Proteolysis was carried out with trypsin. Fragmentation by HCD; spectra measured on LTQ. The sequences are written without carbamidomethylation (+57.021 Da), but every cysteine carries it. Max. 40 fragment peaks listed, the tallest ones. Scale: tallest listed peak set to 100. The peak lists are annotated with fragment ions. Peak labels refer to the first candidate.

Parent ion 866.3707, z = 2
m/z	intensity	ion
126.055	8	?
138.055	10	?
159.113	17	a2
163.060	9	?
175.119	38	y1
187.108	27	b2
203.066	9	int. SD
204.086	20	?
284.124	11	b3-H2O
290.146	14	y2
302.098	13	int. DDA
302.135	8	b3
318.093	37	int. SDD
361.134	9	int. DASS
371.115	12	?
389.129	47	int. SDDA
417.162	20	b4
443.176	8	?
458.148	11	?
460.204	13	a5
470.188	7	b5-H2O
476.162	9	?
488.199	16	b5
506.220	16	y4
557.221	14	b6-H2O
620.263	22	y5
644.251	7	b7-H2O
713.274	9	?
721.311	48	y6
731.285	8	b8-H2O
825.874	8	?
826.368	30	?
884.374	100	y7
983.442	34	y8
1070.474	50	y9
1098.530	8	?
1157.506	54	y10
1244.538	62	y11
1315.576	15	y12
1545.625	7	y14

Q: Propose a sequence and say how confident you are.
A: VSDDASSSVYTNSEDR - confident, 99%

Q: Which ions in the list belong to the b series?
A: b2, b3, b4 and b5.

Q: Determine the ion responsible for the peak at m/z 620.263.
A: Assignment for m/z 620.263: y5, i.e. the last 5 residues (NSEDR), charge 1+.

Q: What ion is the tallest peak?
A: Peak m/z 884.374 -> y7: the last 7 residues (YTNSEDR), charge 1+.